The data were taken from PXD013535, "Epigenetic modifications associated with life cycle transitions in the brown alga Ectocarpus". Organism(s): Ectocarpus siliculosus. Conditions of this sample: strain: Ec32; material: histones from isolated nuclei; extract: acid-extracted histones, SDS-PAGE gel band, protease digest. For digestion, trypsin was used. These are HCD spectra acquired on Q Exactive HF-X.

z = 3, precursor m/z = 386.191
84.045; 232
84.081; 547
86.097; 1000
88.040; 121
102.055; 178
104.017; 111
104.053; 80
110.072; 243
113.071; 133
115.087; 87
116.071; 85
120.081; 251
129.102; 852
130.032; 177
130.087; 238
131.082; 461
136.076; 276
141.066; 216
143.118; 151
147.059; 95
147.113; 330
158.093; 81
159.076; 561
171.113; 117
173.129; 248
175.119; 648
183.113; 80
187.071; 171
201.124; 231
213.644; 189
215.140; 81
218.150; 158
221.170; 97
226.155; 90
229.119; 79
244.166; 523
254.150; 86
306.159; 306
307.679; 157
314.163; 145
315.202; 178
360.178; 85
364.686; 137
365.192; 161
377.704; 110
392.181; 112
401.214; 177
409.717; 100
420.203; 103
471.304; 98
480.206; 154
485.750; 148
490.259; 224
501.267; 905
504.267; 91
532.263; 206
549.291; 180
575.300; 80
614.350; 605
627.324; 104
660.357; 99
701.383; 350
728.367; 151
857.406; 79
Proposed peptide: ADLETHSVER
Certainty: near certain, 99%
Other contenders: -
Calculated mass: 1155.5520 Da
Explained intensity: 30%
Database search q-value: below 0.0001
From protein: Clathrin light chain (CLC, D7G9H3)
Species: Ectocarpus siliculosus
Residues whose order the peaks leave open: A1-D2, S7-E9
Fragment assignments:
  84.045 immonium E-H2O
  86.097 immonium L/I
  88.040 immonium D
  102.055 immonium E
  110.072 immonium H
  158.093 y1-NH3
  159.076 a2
  175.119 y1
  187.071 b2
  314.163 y5++
  364.686 y6++
  420.203 y7-H2O++
  485.750 y8++
  490.259 y4
  627.324 y5
  728.367 y6
  857.406 y7